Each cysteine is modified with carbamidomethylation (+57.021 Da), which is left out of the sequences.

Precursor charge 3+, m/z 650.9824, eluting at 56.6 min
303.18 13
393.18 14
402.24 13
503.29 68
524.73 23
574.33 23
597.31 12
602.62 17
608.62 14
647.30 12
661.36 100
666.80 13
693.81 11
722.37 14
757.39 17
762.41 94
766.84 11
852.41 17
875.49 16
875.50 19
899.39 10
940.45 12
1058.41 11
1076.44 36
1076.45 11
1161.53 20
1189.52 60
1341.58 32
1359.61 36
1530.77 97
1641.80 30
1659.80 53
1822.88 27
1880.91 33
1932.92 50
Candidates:
#1 AGYESASHSWLTSATVAGR (99%)
Modifications: none | Molecular formula: C84H127N25O29 | Monoisotopic mass: 1949.9232 Da | Intensity explained: 70% | Measured neutral mass: 1949.925 Da
What each peak is: y3 at 303.18, y4 at 402.24, y5 at 503.29, y6 at 574.33, y7 at 661.36, y14^2 at 722.37, y8 at 762.41, y9 at 875.49, y18^2 at 940.45, b10-H2O at 1058.41, b10 at 1076.44, a11 at 1161.53, b11 at 1189.52, b13-H2O at 1359.61, y15 at 1530.77, y16-H2O at 1641.80, y16 at 1659.80, y17 at 1822.88

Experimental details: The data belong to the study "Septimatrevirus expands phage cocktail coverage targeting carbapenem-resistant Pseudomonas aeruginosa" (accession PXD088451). Peptides were produced with trypsin as the protease. Instrument used: timsTOF HT.